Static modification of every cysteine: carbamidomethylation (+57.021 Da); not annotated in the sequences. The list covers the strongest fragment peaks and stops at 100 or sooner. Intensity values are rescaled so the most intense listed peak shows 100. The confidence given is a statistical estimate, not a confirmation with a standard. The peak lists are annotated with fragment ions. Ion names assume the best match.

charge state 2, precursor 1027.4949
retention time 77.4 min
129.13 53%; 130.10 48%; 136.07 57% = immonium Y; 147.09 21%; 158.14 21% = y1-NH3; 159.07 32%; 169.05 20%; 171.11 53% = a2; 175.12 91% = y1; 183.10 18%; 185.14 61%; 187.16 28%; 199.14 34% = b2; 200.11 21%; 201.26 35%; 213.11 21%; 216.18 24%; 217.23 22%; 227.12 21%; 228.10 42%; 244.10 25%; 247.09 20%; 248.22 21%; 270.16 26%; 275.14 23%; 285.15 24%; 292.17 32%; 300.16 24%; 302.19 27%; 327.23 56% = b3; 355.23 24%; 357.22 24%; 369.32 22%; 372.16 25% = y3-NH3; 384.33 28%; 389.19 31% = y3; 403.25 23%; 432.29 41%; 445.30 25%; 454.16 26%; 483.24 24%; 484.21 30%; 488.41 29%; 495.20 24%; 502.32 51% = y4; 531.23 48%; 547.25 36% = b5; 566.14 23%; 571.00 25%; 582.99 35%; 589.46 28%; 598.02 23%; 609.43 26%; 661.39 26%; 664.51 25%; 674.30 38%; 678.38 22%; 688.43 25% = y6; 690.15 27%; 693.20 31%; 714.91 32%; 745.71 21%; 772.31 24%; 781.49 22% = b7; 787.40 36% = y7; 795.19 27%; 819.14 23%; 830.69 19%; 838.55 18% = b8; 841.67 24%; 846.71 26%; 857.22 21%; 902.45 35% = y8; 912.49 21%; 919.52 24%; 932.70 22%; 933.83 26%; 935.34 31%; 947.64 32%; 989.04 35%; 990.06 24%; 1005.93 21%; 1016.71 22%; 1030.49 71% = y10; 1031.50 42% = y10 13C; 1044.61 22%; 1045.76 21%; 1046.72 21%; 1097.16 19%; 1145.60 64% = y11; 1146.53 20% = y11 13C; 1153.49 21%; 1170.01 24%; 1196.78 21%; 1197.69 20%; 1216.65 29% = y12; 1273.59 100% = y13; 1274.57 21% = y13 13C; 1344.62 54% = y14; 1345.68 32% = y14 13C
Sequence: VVQYGYAGADGADVADIVDR - 0.99
Mods: none
Monoisotopic mass: 2052.9752 Da
Bonds covered: 14 of 19
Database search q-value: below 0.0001
Order not shown by the fragments: Y4-G5, G11-A12, A15-D16, V18-D19

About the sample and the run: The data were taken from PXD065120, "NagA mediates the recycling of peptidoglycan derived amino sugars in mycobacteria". The sample material stems from Mycolicibacterium smegmatis. Recorded for this sample: material: whole cells; medium: Middlebrook 7H9; time: mid-exponential phase (OD600 0.8); genotype: nagA deletion mutant. Peptides were produced with trypsin as the protease. Acquisition instrument: Orbitrap Fusion. Fragments were measured at unit resolution, so match them within 0.5 m/z.